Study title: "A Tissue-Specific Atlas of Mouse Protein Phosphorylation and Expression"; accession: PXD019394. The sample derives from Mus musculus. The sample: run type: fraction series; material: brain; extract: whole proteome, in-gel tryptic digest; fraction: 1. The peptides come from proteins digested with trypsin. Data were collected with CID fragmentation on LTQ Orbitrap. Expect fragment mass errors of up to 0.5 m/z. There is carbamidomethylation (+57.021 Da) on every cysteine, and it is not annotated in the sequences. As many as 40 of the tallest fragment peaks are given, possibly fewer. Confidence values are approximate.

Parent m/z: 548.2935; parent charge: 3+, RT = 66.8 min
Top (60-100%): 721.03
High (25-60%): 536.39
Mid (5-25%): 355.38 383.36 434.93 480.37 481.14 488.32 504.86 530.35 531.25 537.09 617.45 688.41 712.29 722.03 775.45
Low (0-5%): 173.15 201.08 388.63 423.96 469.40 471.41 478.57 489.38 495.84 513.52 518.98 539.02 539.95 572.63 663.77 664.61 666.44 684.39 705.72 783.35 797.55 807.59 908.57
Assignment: ELEQALLASAEPFPK
Probability: 90%
Modifications: none | Molecular formula: C75H119N17O24 | Calculated monoisotopic mass: 1641.8614 Da | Bonds covered: 7 of 14 | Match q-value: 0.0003 | Organism: Mus musculus | Observed mass: 1641.859 Da | Residues the ladder does not order: E1-A5, P12-K15
Matched peaks: 488.32 [y4] | 617.45 [y5] | 688.41 [y6] | 775.45 [y7] | 423.96 [y8(2+)] | 480.37 [y9(2+)] | 536.39 [y10(2+)] | 684.39 [b6] | 797.55 [b7] | 434.93 [b8(2+)] | 666.44 [b6-H2O] | 504.86 [b10-H2O(2+)] | 489.38 [y4 13C]